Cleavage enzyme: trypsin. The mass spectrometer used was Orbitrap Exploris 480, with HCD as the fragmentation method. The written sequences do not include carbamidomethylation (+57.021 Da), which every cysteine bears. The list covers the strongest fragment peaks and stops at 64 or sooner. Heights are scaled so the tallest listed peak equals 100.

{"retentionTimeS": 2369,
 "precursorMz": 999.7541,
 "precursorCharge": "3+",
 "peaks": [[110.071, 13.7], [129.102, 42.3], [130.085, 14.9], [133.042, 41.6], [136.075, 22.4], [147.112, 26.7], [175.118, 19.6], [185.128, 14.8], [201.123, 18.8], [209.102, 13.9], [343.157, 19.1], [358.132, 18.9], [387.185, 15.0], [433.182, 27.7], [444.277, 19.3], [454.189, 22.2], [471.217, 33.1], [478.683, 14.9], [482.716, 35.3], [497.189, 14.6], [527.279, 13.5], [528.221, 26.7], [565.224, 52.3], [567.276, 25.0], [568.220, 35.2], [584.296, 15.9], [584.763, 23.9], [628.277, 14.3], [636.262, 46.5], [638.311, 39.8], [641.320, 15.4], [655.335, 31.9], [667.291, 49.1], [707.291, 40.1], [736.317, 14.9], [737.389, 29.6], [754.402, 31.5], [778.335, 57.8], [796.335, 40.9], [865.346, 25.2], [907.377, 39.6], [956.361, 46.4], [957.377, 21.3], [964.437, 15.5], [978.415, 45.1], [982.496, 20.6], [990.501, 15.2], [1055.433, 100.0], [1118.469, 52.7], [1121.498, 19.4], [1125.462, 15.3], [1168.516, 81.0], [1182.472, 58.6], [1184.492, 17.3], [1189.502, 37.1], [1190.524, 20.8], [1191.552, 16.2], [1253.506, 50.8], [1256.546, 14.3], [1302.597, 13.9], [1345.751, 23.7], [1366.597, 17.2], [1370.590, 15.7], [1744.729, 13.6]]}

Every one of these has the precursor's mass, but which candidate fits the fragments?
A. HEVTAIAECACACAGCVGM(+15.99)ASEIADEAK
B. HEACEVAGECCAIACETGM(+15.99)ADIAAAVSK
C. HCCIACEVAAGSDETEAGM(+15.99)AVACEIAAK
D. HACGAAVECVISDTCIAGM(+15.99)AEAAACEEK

D, sequence HACGAAVECVISDTCIAGM(+15.99)AEAAACEEK.

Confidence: 0.99
What each peak is: y_1 (147.11), y_4 (565.22), y_5 (636.26), y_6 (707.29), y_7 (778.34), y_8 (907.38), y_8++ (454.19), y_9 (978.42), y_11 (1182.47), y_12 (1253.51), y_13 (1366.60), b_2 (209.10), b_5 (497.19), b_6 (568.22), b_7 (667.29), b_8 (796.34), b_9 (956.36), b_9++ (478.68), b_10 (1055.43), b_10++ (528.22), b_11 (1168.52), b_11++ (584.76), b_12++ (628.28), b_14++ (736.32), b_16 (1744.73), y_1-H2O (129.10), y_1-NH3 (130.09), y_3-H2O (387.19), y_11-CH4SO (1118.47), y_12-CH4SO (1189.50), y_13-CH4SO (1302.60), int IA (185.13), int IS (201.12), int AEAA (343.16), Imm-H (110.07), Imm-C(cam) (133.04)